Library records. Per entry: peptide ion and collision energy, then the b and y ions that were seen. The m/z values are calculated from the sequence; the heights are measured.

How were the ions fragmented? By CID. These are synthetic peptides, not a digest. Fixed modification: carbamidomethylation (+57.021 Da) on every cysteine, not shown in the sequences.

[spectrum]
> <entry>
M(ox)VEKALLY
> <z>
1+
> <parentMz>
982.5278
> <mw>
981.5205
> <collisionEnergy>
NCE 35
376.15|0.060 b3
504.25|0.050 b4
575.29|0.120 b5
607.38|0.060 y5
688.37|0.410 b6
736.42|0.060 y6
801.45|1.000 b7

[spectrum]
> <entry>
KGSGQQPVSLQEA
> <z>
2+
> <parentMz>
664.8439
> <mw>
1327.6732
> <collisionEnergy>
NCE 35
219.10|0.040 y2
330.18|0.040 b4
347.16|0.080 y3
458.24|0.120 b5
460.24|0.060 y4
491.77|0.010 b10²⁺
547.27|0.280 y5
555.80|0.190 b11²⁺
586.29|0.390 b6
620.32|1.000 b12²⁺
646.34|0.090 y6
743.39|0.310 y7
782.42|0.420 b8
869.45|0.160 b9
871.45|0.040 y8
982.53|0.290 b10
999.51|0.020 y9
1110.59|0.280 b11

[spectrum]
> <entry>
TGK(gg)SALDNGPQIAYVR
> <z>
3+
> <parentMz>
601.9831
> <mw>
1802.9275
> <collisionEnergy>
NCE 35
175.12|0.040 y1
201.11|0.010 b3²⁺
244.63|0.010 b4²⁺
274.19|0.120 y2
311.19|0.030 y5²⁺
336.69|0.020 b6²⁺
375.22|0.020 y6²⁺
394.20|0.030 b7²⁺
401.21|0.190 b3
423.75|0.920 y7²⁺
437.25|0.550 y3
451.22|0.030 b8²⁺
452.26|0.340 y8²⁺
479.73|0.080 b9²⁺
488.25|0.080 b4
508.29|1.000 y4
509.28|0.470 y9²⁺
528.26|0.080 b10²⁺
559.28|0.200 b5
566.79|0.200 y10²⁺
592.29|0.130 b11²⁺
621.37|0.530 y5
623.33|0.130 y11²⁺
648.83|0.200 b12²⁺
658.85|0.060 y12²⁺
672.37|0.340 b6
684.35|0.130 b13²⁺
702.37|0.070 y13²⁺
749.43|0.100 y6
765.88|0.080 b14²⁺
787.39|0.200 b7
815.42|0.130 b15²⁺
823.44|0.410 y14²⁺
846.48|0.220 y7
851.95|0.040 y15²⁺
901.44|0.130 b8
903.50|0.080 y8
958.46|0.170 b9
1017.55|0.030 y9

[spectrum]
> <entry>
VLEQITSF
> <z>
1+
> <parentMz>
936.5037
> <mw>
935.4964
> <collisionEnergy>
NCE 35
342.20|0.071 b3
354.17|0.024 y3
467.25|0.048 y4
470.26|0.322 b4
583.34|1.000 b5
595.31|0.131 y5
684.39|0.631 b6
724.35|0.107 y6
771.42|0.881 b7
837.44|0.024 y7

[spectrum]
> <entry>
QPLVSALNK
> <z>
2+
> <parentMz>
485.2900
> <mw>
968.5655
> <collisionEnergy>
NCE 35
261.16|0.087 y2
372.73|0.217 y7²⁺
374.24|0.087 y3
421.26|0.609 y8²⁺
445.28|0.174 y4
532.31|1.000 y5
631.38|0.130 y6
744.46|0.043 y7

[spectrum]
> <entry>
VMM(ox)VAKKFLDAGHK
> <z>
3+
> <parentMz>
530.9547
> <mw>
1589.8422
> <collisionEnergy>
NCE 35
231.12|0.030 b2
378.15|0.030 b3
394.21|0.050 y7²⁺
402.73|0.030 b7²⁺
412.23|0.060 y4
458.26|0.030 y8²⁺
476.26|0.070 b8²⁺
477.22|0.040 b4
522.30|0.070 y9²⁺
548.26|0.010 b5
557.82|0.050 y10²⁺
590.32|0.060 b10²⁺
607.36|0.100 y11²⁺
625.84|0.030 b11²⁺
640.34|0.090 y6
654.35|0.020 b12²⁺
676.35|0.010 b6
680.87|1.000 y12²⁺
722.88|0.250 b13²⁺
746.39|0.110 y13²⁺
787.41|0.030 y7
804.45|0.030 b7

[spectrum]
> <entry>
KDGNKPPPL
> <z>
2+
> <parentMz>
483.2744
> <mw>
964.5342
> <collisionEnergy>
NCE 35
229.15|0.300 y2
244.13|0.090 b2
301.15|0.020 b3
320.67|0.030 b6²⁺
326.21|0.320 y3
369.20|0.090 b7²⁺
415.19|0.060 b4
417.73|0.270 b8²⁺
419.23|0.050 y8²⁺
423.26|1.000 y4
543.29|0.550 b5
551.36|0.100 y5
640.34|0.110 b6
665.40|0.030 y6
722.42|0.330 y7
737.39|0.180 b7
837.45|0.830 y8

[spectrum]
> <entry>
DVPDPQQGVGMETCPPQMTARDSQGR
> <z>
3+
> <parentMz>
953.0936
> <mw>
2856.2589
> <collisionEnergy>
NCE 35
672.33|0.400 y12²⁺
961.42|0.400 y17²⁺
1039.46|0.600 y19²⁺
1216.05|1.000 y22²⁺
1322.09|1.000 y24²⁺

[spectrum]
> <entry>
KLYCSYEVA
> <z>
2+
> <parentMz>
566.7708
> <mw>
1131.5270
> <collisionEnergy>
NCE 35
189.12|0.040 y2
405.25|0.040 b3
472.71|0.130 b7²⁺
481.23|0.010 y4
522.25|1.000 b8²⁺
652.31|0.010 b5
728.29|0.020 y6
815.38|0.040 b6
944.42|0.430 b7
1043.49|0.050 b8

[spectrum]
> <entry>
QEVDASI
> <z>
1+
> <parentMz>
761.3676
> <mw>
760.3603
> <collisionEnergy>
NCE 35
258.11|0.070 b2
357.18|0.230 b3
472.20|0.190 b4
504.27|0.190 y5
543.24|0.740 b5
630.27|1.000 b6
633.31|0.050 y6

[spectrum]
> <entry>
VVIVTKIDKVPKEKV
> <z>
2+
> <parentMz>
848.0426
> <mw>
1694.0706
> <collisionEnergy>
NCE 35
312.23|0.069 b3
375.22|0.069 y3
411.30|0.111 b4
414.27|0.028 y7²⁺
503.32|0.028 y4
512.34|0.069 b5
592.37|0.014 y10²⁺
600.37|0.764 y5
640.44|0.042 b6
642.90|0.125 y11²⁺
660.93|0.056 b12²⁺
692.43|0.111 y12²⁺
699.44|0.125 y6
725.46|0.153 b13²⁺
748.97|0.153 y13²⁺
753.52|0.139 b7
789.50|1.000 b14²⁺
798.51|0.306 y14²⁺
827.53|0.361 y7
868.55|0.347 b8
942.56|0.250 y8
996.65|0.097 b9
1055.65|0.347 y9
1095.71|0.958 b10
1183.74|0.111 y10
1284.79|0.194 y11
1320.86|0.028 b12
1383.86|0.069 y12
1449.90|0.083 b13
1496.94|0.042 y13

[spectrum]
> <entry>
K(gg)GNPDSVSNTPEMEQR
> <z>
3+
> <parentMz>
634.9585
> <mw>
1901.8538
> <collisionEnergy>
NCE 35
216.61|0.010 y3²⁺
282.13|0.010 y4²⁺
300.17|0.040 b2
303.18|0.130 y2
357.16|0.020 b6²⁺
395.18|0.410 y6²⁺
406.70|0.060 b7²⁺
414.21|0.110 b3
432.22|0.090 y3
445.71|0.070 y7²⁺
450.21|0.140 b8²⁺
502.73|0.040 y8²⁺
507.24|0.080 b9²⁺
511.26|0.020 b4
546.24|0.140 y9²⁺
557.76|0.680 b10²⁺
563.26|0.130 y4
595.78|0.030 y10²⁺
606.29|0.030 b11²⁺
626.29|0.090 b5
670.81|0.030 b12²⁺
692.30|0.090 y5
696.81|0.020 y12²⁺
713.32|0.080 b6
736.33|0.120 b13²⁺
745.33|0.050 y13²⁺
789.36|1.000 y6
800.85|0.060 b14²⁺
812.39|0.250 b7
830.87|0.130 y15²⁺
864.88|0.080 b15²⁺
890.40|0.100 y7
899.42|0.110 b8
1004.45|0.060 y8
1013.46|0.130 b9
1091.48|0.040 y9
1114.51|0.100 b10

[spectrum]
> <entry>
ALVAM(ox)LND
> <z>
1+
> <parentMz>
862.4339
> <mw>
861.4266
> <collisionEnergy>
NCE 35
284.20|0.020 b3
355.23|0.020 b4
361.17|0.060 y3
502.27|0.430 b5
508.21|0.200 y4
579.24|0.370 y5
615.35|1.000 b6
678.31|0.330 y6
729.40|0.700 b7
791.40|0.010 y7